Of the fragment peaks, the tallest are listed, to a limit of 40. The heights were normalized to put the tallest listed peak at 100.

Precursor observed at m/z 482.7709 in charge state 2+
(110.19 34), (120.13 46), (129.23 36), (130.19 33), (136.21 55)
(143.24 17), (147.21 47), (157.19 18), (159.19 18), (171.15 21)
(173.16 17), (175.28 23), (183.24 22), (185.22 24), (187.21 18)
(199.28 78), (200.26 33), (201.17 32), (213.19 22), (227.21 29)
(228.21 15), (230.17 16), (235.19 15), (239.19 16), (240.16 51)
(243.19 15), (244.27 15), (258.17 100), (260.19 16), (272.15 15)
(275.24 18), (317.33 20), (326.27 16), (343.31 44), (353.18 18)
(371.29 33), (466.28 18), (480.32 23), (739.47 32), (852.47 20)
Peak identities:
| m/z | ion |
|---|---|
| 147.21 | y1 |
| 260.19 | y2 |
| 317.33 | y3 |
| 480.32 | y4 |
| 227.21 | b2 |
| 129.23 | y1-H2O |
| 243.19 | y2-NH3 |
| 199.28 | a2 |
| 136.21 | Y immonium |
Top hit: LLEEYGLK
Confidence: very high
Precursor error: -0.5 ppm | Intensity explained: 28% | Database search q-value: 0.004 | Source protein: Dihydrolipoamide acetyltransferase component of pyruvate dehydrogenase complex (551631, A0A7M7R8J0) | Position in protein: 325-332 | Taxon: Apis mellifera | Observed mass: 963.527 Da | Order not fixed by the main ion series: none

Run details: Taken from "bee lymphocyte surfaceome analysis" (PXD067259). Derived from Apis mellifera. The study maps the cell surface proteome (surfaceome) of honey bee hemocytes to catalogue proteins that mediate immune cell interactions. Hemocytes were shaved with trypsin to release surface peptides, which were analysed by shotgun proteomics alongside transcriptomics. Conditions of this sample: material: hemocytes; extract: cell-surface tryptic shaving peptides. Proteins were digested with trypsin. These are HCD spectra acquired on Orbitrap Exploris 240. Fragment tolerance: 0.5 m/z.